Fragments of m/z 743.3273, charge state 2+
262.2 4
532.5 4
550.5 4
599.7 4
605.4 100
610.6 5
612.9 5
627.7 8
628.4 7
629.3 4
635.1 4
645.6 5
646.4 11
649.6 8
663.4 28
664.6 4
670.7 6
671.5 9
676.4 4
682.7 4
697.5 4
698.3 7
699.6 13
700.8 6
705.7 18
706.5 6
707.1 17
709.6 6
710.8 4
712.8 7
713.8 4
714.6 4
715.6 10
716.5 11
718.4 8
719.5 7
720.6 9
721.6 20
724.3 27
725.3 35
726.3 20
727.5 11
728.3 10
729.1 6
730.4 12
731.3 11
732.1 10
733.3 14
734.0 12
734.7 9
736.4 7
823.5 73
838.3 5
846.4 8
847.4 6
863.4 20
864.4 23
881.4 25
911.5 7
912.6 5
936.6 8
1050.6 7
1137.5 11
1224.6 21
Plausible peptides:
- NFSSNISMPSMDR	0.99
Modifications: none | Molecular formula: C60H96N18O22S2 | Calculated monoisotopic mass: 1484.6388 Da | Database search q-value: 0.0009 | Species: Saccharomyces cerevisiae | Observed mass: 1484.640 Da | Residues whose order the peaks leave open: N1-F2, P9-R13
Peak assignments: b2 = 262.2; b5-18 = 532.5; b5 = 550.5; y5 = 605.4; y11^2+ = 612.9; b6-17 = 646.4; b6 = 663.4; b6 M+1 = 664.6; y6-18 = 718.4; b7-17 = 733.3; y6 = 736.4; y7 = 823.5; b8-18 = 863.4; b8-17 = 864.4; b8 = 881.4; y8 = 936.6; y9 = 1050.6; y10 = 1137.5; y11 = 1224.6

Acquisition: The analysed material came from Saccharomyces cerevisiae. Proteins were digested with trypsin. Instrument: LTQ Orbitrap. The fragment scans are low resolution (about ±0.5 m/z).